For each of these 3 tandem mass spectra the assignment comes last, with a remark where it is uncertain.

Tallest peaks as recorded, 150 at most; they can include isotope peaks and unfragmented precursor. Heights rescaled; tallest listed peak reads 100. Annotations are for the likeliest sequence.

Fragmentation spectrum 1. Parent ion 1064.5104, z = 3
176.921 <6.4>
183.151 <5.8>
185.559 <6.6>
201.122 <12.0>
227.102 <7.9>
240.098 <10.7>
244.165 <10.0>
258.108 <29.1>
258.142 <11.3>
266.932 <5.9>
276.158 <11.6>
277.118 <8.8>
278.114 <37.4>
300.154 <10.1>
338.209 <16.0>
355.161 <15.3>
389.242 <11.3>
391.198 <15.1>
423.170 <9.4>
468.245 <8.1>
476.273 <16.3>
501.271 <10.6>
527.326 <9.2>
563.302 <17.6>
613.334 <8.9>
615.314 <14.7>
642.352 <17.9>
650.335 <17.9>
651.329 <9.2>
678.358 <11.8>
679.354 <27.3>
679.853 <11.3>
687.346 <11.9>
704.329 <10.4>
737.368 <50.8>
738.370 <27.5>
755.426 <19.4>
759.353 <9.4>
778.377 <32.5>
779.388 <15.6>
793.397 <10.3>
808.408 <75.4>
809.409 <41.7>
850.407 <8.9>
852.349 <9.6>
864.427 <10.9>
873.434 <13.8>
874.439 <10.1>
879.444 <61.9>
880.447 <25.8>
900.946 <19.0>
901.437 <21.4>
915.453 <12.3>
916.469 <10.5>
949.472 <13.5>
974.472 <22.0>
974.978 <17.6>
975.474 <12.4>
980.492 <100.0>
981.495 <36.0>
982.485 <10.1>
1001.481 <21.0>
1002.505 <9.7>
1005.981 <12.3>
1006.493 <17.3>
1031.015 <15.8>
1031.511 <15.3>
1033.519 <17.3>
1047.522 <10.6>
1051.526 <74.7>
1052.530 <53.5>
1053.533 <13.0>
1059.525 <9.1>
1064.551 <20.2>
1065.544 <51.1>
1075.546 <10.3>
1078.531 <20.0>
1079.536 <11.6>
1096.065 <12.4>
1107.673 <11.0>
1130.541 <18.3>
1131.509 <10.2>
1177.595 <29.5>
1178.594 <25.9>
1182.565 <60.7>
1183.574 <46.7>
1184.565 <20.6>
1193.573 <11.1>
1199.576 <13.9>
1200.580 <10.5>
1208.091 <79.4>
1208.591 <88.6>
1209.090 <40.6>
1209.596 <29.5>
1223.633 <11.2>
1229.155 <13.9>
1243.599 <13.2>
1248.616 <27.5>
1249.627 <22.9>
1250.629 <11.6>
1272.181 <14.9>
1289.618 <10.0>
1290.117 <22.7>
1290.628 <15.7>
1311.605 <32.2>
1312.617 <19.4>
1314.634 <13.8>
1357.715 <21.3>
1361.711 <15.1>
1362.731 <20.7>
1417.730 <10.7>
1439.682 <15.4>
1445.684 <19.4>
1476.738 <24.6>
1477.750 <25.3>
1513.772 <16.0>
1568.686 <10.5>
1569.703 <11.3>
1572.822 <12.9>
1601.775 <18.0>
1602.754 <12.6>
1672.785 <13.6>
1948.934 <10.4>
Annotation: 276.158 y2, 389.242 y3, 476.273 y4, 563.302 y5, 650.335 y6, 737.368 y7, 808.408 y8, 879.444 y9, 980.492 y10, 1051.526 y11, 1182.565 y12, 1311.605 y13, 1439.682 y14, 1568.686 y15, 642.352 b5, 755.426 b6, 915.453 b7, 1078.531 b8, 1177.595 b9, 1248.616 b10, 1361.711 b11, 1476.738 b12, 258.142 y2-H2O, 1033.519 y11-H2O, 1130.541 y21-NH3++, 468.245 b4-H2O, 201.122 a2, 240.098 internal EQ-H2O, 258.108 internal EQ, 277.118 internal FE, 300.154 internal ALD, 423.170 internal C(+57.02)YV, 738.370 y7 isotope, 809.409 y8 isotope, 880.447 y9 isotope, 981.495 y10 isotope, 1052.530 y11 isotope, 1053.533 y11 2nd isotope, 1079.536 b8 isotope, 1178.594 b9 isotope, 1183.574 y12 isotope, 1249.627 b10 isotope, 1250.629 b10 2nd isotope, 1312.617 y13 isotope, 1477.750 b12 isotope
Possible sequences:
* DIKEK(+27.99)LC(+57.02)YVALDFEQEMATAASSSSLEK - 0.85

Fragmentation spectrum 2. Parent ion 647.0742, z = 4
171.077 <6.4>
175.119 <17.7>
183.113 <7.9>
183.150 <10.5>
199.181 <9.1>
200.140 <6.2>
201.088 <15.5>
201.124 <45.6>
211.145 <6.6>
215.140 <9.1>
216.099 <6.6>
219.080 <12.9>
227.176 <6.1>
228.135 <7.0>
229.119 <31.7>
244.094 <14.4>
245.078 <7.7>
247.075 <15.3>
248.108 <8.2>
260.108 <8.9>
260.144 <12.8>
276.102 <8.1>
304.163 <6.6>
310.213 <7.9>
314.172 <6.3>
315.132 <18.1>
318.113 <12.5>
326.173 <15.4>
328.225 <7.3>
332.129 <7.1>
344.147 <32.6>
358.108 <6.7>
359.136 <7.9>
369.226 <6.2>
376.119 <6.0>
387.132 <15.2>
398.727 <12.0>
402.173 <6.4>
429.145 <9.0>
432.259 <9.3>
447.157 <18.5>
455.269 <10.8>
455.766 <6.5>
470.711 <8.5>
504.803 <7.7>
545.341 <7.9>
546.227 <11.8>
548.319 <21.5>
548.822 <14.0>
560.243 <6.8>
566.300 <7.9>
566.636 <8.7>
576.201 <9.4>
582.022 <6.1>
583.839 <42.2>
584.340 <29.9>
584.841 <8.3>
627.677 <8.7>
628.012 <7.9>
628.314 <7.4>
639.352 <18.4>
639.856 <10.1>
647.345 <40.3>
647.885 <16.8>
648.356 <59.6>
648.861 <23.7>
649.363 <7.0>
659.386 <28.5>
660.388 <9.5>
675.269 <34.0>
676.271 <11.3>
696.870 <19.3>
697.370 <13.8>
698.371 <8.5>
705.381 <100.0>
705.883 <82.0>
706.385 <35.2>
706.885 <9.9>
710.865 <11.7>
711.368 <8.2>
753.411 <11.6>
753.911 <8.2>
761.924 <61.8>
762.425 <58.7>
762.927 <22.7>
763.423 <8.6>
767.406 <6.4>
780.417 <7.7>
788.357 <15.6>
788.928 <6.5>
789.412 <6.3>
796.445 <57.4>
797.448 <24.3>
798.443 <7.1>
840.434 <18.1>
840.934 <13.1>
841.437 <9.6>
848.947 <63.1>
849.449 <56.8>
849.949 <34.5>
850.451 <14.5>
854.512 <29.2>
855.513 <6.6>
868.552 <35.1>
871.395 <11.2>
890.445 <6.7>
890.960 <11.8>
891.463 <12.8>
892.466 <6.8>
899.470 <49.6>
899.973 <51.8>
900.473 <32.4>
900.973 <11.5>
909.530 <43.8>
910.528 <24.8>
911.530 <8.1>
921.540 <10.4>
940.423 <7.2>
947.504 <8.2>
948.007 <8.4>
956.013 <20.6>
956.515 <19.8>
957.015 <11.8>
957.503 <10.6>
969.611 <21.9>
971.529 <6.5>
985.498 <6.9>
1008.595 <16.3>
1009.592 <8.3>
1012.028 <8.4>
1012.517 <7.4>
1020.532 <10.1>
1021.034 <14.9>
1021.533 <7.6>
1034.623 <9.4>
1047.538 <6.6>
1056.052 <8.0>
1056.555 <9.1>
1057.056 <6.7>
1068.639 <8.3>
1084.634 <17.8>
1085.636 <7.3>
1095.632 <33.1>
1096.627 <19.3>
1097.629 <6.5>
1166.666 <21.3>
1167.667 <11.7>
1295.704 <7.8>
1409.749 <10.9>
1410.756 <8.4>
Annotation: 175.119 y1, 304.163 y2, 432.259 y3, 545.341 y4, 659.386 y5, 796.445 y6, 398.727 y6++, 909.530 y7, 455.269 y7++, 1008.595 y8, 504.803 y8++, 1095.632 y9, 548.319 y9++, 1166.666 y10, 583.839 y10++, 1295.704 y11, 1409.749 y12, 705.381 y12++, 761.924 y13++, 848.947 y14++, 566.300 y14+++, 899.470 y15++, 956.013 y16++, 1020.532 y17++, 1056.052 y18++, 229.119 b2, 344.147 b3, 546.227 b5, 675.269 b6, 788.357 b7, 639.352 y11-H2O++, 696.870 y12-NH3++, 753.411 y13-NH3++, 840.434 y14-NH3++, 890.960 y15-NH3++, 947.504 y16-NH3++, 1012.028 y17-NH3++, 1047.538 y18-NH3++, 871.395 b8-H2O, 201.124 a2, 200.140 internal LN-CO, 201.088 internal AE, 215.140 internal LT, 216.099 internal NE-CO, 219.080 internal DM-CO, 228.135 internal LN, 244.094 internal NE, 245.078 internal ED, 247.075 internal DM, 248.108 internal TC(+71.04)-CO, 276.102 internal TC(+71.04), 314.172 internal AEL, 315.132 internal NEA, 318.113 internal DMA, 332.129 internal MAE, 358.108 internal EDM-H2O, 376.119 internal EDM, 447.157 internal EDMA, 548.822 y9++ isotope, 566.636 y14+++ isotope, 584.340 y10++ isotope, 584.841 y10++ 2nd isotope, 639.856 y11-H2O++ isotope, 660.388 y5 isotope, 676.271 b6 isotope, 697.370 y12-NH3++ isotope, 705.883 y12++ isotope, 706.385 y12++ 2nd isotope, 706.885 y12++ 3rd isotope, 753.911 y13-NH3++ isotope, 762.425 y13++ isotope, 762.927 y13++ 2nd isotope, 763.423 y13++ 3rd isotope, 797.448 y6 isotope, 840.934 y14-NH3++ isotope, 841.437 y14-NH3++ 2nd isotope, 849.449 y14++ isotope, 849.949 y14++ 2nd isotope, 850.451 y14++ 3rd isotope, 891.463 y15-NH3++ isotope, 899.973 y15++ isotope, 900.473 y15++ 2nd isotope, 900.973 y15++ 3rd isotope, 910.528 y7 isotope, 911.530 y7 2nd isotope, 948.007 y16-NH3++ isotope, 956.515 y16++ isotope, 957.015 y16++ 2nd isotope, 1009.592 y8 isotope, 1021.034 y17++ isotope, 1021.533 y17++ 2nd isotope, 1056.555 y18++ isotope, 1057.056 y18++ 2nd isotope, 1096.627 y9 isotope, 1097.629 y9 2nd isotope, 1167.667 y10 isotope, 1410.756 y12 isotope
Possible sequences:
* VEDMAELTC(+71.04)LNEASVLHNLKER - 0.90

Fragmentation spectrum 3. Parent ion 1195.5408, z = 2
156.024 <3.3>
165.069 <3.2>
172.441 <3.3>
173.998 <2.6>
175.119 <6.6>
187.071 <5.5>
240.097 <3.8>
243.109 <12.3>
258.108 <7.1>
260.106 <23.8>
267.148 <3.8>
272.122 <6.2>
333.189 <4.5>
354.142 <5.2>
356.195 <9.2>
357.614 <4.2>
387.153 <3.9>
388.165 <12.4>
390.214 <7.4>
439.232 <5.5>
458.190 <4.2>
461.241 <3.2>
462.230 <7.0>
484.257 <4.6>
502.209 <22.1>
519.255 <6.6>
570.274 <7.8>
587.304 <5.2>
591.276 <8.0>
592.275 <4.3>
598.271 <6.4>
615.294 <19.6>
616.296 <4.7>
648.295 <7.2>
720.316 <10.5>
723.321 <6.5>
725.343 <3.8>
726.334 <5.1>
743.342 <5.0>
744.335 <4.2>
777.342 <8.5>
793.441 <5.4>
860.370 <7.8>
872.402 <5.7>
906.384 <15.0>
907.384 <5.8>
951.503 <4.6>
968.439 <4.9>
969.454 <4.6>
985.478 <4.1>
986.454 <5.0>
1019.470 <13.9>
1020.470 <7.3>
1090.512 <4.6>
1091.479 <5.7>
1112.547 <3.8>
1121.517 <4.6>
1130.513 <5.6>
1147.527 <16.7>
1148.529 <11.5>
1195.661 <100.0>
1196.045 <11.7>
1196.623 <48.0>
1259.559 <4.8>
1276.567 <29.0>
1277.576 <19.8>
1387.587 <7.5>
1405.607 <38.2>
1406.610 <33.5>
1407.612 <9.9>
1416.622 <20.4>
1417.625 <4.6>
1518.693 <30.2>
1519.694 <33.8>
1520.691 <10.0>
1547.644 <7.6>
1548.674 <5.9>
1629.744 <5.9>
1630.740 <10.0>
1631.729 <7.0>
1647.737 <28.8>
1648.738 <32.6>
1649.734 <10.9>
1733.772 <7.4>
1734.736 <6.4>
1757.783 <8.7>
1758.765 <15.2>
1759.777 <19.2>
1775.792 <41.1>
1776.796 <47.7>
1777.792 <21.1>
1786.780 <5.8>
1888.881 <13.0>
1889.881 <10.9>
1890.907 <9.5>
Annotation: 175.119 y1, 333.189 y3, 462.230 y4, 591.276 y5, 720.316 y6, 906.384 y7, 1019.470 y8, 1147.527 y9, 1276.567 y10, 1405.607 y11, 1518.693 y12, 1647.737 y13, 1775.792 y14, 1888.881 y15, 260.106 b2, 388.165 b3, 502.209 b4, 615.294 b5, 872.402 b7, 985.478 b8, 1387.587 y11-H2O, 1629.744 y13-H2O, 1757.783 y14-H2O, 1758.765 y14-NH3, 1121.517 y18-NH3++, 598.271 b5-NH3, 725.343 b6-H2O, 726.334 b6-NH3, 240.097 internal QE-H2O, 243.109 internal QN, 258.108 internal QE, 356.195 internal QNI, 387.153 internal EEQ, 592.275 y5 isotope, 616.296 b5 isotope, 907.384 y7 isotope, 1020.470 y8 isotope, 1148.529 y9 isotope, 1277.576 y10 isotope, 1406.610 y11 isotope, 1407.612 y11 2nd isotope, 1519.694 y12 isotope, 1520.691 y12 2nd isotope, 1630.740 y13-H2O isotope, 1648.738 y13 isotope, 1649.734 y13 2nd isotope, 1759.777 y14-NH3 isotope, 1776.796 y14 isotope, 1777.792 y14 2nd isotope, 1889.881 y15 isotope
Possible sequences:
* MQQNIQELEEQLE(+57.02)EEESAR - 0.20
* MQQNIQELEEQLEEE(+57.02)ESAR - 0.20
* MQQNIQELEEQLEEEE(+57.02)SAR - 0.15
* MQQNIQELEEQLEE(+57.02)EESAR - 0.15

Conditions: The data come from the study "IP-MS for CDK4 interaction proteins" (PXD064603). The sample under study is from Homo sapiens. Recorded for this sample: strain: HEK-293T; material: cells; genotype: Flag empty vector; treatment: anti-Flag immunoprecipitation; time: 48 h after transfection; extract: Flag M2-agarose pull-down, SDS-PAGE. Digestion of the proteins employed trypsin. The instrument in this experiment was Orbitrap Fusion Lumos; ions were fragmented by HCD.